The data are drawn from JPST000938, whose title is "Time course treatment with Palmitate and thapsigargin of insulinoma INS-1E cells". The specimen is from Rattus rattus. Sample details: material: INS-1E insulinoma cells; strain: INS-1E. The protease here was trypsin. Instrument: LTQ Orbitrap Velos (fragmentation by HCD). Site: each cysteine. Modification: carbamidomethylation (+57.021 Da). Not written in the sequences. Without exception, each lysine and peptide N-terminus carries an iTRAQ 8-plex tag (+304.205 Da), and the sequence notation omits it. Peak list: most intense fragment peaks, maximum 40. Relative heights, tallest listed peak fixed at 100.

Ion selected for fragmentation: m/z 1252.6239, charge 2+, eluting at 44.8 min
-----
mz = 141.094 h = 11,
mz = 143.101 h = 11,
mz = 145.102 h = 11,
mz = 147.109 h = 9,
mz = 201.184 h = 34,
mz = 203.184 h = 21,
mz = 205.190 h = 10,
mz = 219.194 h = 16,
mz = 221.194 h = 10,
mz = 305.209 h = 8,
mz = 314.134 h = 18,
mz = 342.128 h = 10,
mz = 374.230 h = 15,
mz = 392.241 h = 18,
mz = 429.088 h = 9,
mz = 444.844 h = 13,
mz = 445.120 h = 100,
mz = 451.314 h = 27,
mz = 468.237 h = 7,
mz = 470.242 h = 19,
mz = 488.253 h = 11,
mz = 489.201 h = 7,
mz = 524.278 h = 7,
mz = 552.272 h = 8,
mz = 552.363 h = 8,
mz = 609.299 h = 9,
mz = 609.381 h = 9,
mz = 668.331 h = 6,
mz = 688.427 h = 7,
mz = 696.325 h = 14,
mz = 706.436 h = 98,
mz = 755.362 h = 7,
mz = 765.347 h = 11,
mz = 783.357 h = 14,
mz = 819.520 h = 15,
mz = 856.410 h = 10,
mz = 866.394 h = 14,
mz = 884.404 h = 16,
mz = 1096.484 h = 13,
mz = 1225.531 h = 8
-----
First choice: SCGSSTPDEFPTDIPGTK
Estimated confidence: high, 99%
Runners-up: none found
Modified residues: only the fixed ones
Molecular formula: C93[13C]14H170N26[15N]2O38S
Monoisotopic mass: 2503.2362 Da
Explained intensity: 54%
Bond coverage: 13 of 17
Protein match: Eukaryotic translation initiation factor 2 subunit 3, X-linked (Eif2s3, P81795)
Location: 104-121
Precursor neutral mass: 2503.233 Da
Identified fragments: [(305.209, "cleaved tag"), (314.134, "internal TPD"), (342.128, "internal PDE"), (392.241, "b1"), (451.314, "y1"), (489.201, "internal PDEF"), (524.278, "a2"), (552.272, "b2"), (552.363, "y2"), (609.299, "b3"), (609.381, "y3"), (668.331, "a4"), (688.427, "y4-18"), (696.325, "b4"), (706.436, "y4"), (755.362, "a5"), (765.347, "b5-18"), (783.357, "b5"), (819.520, "y5"), (856.410, "a6"), (866.394, "b6-18"), (884.404, "b6"), (1096.484, "b8"), (1225.531, "b9")]